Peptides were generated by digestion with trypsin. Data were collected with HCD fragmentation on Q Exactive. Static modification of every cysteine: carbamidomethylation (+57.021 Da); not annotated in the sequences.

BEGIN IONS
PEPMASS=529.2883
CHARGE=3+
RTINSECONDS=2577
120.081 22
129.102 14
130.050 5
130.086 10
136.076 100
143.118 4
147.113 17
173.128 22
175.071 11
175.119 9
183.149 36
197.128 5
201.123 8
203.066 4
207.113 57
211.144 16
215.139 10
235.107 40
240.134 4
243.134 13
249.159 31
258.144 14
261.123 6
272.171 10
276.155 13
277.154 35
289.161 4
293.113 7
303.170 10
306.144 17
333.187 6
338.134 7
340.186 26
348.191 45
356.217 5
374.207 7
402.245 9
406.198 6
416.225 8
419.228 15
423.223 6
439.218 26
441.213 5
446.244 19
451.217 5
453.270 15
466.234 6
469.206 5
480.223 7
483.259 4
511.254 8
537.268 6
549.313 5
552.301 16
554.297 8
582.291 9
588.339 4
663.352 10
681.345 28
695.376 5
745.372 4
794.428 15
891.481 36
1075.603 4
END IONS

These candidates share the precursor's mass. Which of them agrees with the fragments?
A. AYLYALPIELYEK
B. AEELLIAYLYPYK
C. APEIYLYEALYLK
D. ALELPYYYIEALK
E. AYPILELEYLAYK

Select A (AYLYALPIELYEK).

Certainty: high, 99%
Assignments: 129.102 is y1-H2O, 130.086 is y1-NH3, 136.076 is immonium Y, 147.113 is y1, 183.149 is internal-LP-CO, 207.113 is a2, 211.144 is internal-LP, 215.139 is internal-IE-CO, 235.107 is b2, 243.134 is internal-IE, 249.159 is internal-YL-CO, 258.144 is y2-H2O, 276.155 is y2, 277.154 is internal-YL, 293.113 is internal-YE, 340.186 is internal-PIE, 348.191 is b3, 356.217 is internal-IEL, 406.198 is internal-ELY, 439.218 is y3, 446.244 is y7^2, 453.270 is internal-LPIE, 483.259 is a4, 511.254 is b4, 552.301 is y4, 554.297 is a5, 582.291 is b5, 681.345 is y5, 695.376 is b6, 745.372 is internal-PIELYE, 794.428 is y6, 891.481 is y7, 1075.603 is y9